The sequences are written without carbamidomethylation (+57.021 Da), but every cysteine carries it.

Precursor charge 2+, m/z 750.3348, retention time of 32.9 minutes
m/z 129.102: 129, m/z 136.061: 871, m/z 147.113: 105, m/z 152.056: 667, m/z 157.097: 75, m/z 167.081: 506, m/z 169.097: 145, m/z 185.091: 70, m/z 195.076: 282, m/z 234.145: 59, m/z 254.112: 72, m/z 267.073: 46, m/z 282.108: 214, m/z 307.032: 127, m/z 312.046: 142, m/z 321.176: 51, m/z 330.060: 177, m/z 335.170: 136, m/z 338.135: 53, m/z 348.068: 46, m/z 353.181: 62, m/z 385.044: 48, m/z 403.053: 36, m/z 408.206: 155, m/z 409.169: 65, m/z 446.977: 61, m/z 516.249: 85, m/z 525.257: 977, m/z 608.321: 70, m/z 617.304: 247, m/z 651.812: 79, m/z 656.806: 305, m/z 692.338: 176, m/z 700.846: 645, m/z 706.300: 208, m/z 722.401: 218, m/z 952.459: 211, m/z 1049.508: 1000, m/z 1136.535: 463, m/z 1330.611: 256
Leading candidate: VS[Phospho]PSPSQESLSSSK
ID confidence: confident
Could also be: none
Mods: phosphorylation on S2 | Elemental formula: C58H99N16O28P | Explained intensity: 49% | Backbone bonds with an ion: 9 of 13 | Source protein: WD repeat-containing protein 44 (WDR44, Q5JSH3) | Residues: 560-573 | Species: Homo sapiens | Residues the ladder does not order: V1-S2, S6-E8, S9-L10
Peak assignments:
  147.113 y1
  234.145 y2
  321.176 y3
  408.206 y4
  608.321 y6
  952.459 y9
  1049.508 y10
  525.257 y10++
  1136.535 y11
  617.304 y12++
  267.073 b2
  129.102 y1-H2O
  516.249 y10-H2O++
  651.812 y13-H3PO4++
  169.097 b2-H3PO4
  353.181 b4-H3PO4
  157.097 int(PS-CO)
  167.081 int(PS-H2O)
  185.091 int(PS)

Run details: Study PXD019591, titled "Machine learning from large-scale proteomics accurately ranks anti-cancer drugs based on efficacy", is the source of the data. Source organism: Homo sapiens. Conditions of this sample: material: cancer cell line. The protein sample was treated with trypsin for digestion. Spectra were acquired on Q Exactive Plus.